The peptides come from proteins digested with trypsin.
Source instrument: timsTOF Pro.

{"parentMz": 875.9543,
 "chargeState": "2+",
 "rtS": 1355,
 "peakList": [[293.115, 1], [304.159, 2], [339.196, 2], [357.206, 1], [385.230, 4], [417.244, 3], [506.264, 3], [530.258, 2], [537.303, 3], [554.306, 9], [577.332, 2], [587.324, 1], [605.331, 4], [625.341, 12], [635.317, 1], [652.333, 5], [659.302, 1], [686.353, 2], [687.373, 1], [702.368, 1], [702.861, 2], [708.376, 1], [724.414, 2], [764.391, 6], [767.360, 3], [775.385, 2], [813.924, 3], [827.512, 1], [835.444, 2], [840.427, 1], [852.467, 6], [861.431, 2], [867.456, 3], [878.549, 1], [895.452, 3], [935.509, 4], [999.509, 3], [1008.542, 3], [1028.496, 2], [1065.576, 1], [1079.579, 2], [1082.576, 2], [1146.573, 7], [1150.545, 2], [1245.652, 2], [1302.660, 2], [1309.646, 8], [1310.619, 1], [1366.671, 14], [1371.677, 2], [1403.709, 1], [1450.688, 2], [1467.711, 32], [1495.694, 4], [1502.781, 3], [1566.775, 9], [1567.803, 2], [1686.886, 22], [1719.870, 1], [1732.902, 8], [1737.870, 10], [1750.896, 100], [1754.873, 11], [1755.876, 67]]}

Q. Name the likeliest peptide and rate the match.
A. ALVTGYFM(ox)QVAHLER [confident]

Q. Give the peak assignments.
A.
304.159: y2
417.244: y3
554.306: y4
625.341: y5
724.414: y6
852.467: y7
999.509: y8
1146.573: y9
1309.646: y10
1366.671: y11
1467.711: y12
1566.775: y13
840.427: y14²⁺
605.331: b6
835.444: y7-NH3
935.509: y8-CH4SO
1082.576: y9-CH4SO
1302.660: y11-CH4SO
1403.709: y12-CH4SO
1450.688: y12-NH3
1502.781: y13-CH4SO
775.385: y13-NH3²⁺
587.324: b6-H2O
577.332: a6
1750.896: prec

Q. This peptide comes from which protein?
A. ATP-dependent RNA helicase DHX15 (Dhx15, O35286), residues 692 to 706.

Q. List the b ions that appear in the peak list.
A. b6.

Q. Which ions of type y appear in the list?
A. y2, y3, y4, y5, y6, y7, y8, y9, y10, y11, y12, y13 and y14.

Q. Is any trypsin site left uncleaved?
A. It has none.